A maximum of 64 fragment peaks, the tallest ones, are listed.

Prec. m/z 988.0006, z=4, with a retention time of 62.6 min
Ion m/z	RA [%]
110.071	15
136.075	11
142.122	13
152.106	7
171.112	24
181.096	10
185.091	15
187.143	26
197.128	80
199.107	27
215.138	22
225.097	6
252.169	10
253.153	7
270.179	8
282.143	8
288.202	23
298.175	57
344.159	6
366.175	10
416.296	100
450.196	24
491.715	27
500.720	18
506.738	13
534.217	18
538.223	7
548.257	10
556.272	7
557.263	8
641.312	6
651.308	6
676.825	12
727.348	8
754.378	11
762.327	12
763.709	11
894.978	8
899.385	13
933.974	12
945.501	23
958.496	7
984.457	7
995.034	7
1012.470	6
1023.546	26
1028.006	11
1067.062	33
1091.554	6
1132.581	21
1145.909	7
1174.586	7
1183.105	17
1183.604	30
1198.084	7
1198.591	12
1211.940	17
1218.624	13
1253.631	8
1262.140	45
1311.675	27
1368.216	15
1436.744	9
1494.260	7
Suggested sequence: LTTPTYGDLN[Deamidated]HLVSATMSGVTTC[Carbamidomethyl]LRFPGQLNADLRK
Probability correct: 98%
Calculated monoisotopic mass: 3947.9874 Da
Share of listed intensity explained: 67%
Order not shown by the fragments: L1-T2, P4-T5, G7-L9, T22-D33, L34-K36
Marked peaks:
416.296  y3
894.978  y15++
945.501  y16++
995.034  y17++
1023.546  y18++
1067.062  y19++
1132.581  y20++
1183.105  y21++
1218.624  y22++
1262.140  y23++
1311.675  y24++
1368.216  y25++
1436.744  y26++
1494.260  y27++
1091.554  y30+++
1145.909  y31+++
1211.940  y33+++
215.138  b2
1174.586  y21-NH3++
1253.631  y23-NH3++
197.128  b2-H2O
298.175  b3-H2O
187.143  a2
171.112  internal TP-CO
181.096  internal TP-H2O
199.107  internal TP
366.175  internal LN[Deamidated]H
534.217  internal PTYGD
110.071  imm(H)
136.075  imm(Y)
1183.604  y21++ M+1

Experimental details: Species: Homo sapiens. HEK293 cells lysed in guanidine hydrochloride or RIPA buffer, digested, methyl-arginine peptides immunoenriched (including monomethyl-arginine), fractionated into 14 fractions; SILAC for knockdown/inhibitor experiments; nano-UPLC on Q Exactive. The sample: strain: HEK293; material: cells; extract: total proteome; method: SILAC labelling; fraction: 12. Protease for the digest: trypsin. Note that fragmentation was by HCD.